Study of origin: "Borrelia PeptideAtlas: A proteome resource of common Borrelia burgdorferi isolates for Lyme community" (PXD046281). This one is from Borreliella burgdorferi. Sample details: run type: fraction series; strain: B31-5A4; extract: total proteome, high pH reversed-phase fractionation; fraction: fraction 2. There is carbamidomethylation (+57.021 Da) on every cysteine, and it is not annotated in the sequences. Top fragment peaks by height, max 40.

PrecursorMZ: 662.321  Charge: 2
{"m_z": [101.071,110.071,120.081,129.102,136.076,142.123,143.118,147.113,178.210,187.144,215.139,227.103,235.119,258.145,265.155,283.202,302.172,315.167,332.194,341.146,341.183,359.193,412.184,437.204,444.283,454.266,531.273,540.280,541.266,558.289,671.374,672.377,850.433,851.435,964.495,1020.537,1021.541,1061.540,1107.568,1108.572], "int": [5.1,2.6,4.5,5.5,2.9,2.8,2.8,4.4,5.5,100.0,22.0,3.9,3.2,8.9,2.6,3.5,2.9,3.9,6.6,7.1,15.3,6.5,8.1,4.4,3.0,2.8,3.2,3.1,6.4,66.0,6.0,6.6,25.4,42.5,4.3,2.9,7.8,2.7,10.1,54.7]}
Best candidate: unidentified
Precursor neutral mass: 1322.627 Da